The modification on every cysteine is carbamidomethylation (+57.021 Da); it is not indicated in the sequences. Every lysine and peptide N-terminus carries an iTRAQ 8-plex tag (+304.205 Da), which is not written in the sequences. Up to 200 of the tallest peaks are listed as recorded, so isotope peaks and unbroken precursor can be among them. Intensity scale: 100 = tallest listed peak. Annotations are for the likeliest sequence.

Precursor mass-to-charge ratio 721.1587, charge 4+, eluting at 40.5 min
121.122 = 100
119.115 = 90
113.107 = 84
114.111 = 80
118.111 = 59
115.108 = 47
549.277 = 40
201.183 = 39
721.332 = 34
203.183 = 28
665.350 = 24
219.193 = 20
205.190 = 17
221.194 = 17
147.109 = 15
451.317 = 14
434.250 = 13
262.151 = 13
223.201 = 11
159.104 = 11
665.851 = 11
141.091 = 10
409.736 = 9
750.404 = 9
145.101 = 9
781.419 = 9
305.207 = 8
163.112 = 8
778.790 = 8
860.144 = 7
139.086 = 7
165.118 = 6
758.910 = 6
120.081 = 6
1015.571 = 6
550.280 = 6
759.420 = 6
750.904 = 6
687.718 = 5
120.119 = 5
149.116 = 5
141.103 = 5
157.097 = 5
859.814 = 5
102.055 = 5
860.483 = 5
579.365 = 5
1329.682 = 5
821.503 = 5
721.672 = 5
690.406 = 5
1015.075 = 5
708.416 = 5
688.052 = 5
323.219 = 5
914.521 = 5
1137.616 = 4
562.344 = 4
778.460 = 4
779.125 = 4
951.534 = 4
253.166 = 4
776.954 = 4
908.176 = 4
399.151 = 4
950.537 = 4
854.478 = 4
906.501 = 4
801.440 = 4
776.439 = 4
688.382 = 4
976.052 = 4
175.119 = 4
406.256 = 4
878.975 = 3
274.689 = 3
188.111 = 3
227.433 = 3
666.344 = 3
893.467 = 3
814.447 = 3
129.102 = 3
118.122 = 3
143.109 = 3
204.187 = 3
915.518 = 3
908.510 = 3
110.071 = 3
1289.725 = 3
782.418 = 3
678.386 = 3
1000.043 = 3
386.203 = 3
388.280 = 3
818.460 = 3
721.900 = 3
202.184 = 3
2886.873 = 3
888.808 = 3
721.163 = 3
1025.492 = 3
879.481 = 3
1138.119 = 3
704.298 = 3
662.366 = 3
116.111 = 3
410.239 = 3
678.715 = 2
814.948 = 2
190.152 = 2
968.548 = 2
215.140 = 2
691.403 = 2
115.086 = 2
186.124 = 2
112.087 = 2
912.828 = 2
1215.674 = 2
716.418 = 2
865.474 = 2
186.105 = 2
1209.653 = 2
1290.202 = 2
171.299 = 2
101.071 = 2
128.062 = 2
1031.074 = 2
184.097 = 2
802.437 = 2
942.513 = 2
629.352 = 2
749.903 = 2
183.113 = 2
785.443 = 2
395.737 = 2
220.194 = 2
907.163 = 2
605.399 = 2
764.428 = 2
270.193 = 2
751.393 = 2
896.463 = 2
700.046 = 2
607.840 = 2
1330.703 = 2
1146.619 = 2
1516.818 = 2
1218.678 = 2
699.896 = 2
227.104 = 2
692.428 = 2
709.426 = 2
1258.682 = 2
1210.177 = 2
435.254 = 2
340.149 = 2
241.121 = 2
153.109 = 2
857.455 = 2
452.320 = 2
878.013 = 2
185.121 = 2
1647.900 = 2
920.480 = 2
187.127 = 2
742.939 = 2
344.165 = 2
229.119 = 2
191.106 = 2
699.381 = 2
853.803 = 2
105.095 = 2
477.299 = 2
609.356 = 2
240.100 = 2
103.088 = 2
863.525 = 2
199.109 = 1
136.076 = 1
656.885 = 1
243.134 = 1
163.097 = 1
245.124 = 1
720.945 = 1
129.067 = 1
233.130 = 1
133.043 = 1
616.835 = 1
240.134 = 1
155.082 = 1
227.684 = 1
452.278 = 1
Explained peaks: y1 (451.317), y2 (579.365), y3 (708.416), y4 (821.503), y5 (950.537), y12(2+) (976.052), y15(3+) (778.460), b1 (434.250), b2 (549.277), b3 (662.366), b4 (818.460), b4(2+) (409.736), b8(2+) (607.840), b9 (1329.682), b9(2+) (665.350), b11(2+) (750.404), b13(2+) (1031.074), b13(3+) (687.718), y2-17 (562.344), y3-18 (690.406), y10-17(2+) (854.478), y16-18(2+) (1215.674), b4-17 (801.440), b5-17 (914.521), a1 (406.256), precursor(4+) (721.163), int. PEGD (399.151), imm Q (101.071), imm E (102.055), imm R-17 (112.087), reporter (113.107), reporter (114.111), reporter (115.108), reporter (116.111), reporter (118.111), reporter (118.122), reporter (119.115), reporter (120.119), reporter (121.122), b4(2+) iso1 (410.239), b1 iso1 (435.254), y1 iso1 (452.320), b2 iso1 (550.280), b9(2+) iso1 (665.851), b13(3+) iso1 (688.052), b13(3+) iso2 (688.382), y3 iso1 (709.426), b11(2+) iso1 (750.904), y15(3+) iso1 (778.790), y15(3+) iso2 (779.125), b4-17 iso1 (802.437), b5-17 iso1 (915.518), y5 iso1 (951.534)
First choice: EDLRLPEGDLGKEIEQK - confident
Residues the ladder does not order: P6-G8, L10-G11

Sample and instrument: Sample origin: Capra hircus. Sample details: strain: Anhui white goat; material: ovary; itraq mix: prepubertal and pubertal ovaries. Protein digestion was performed with trypsin. The experiment used Q Exactive HF as its mass spectrometer.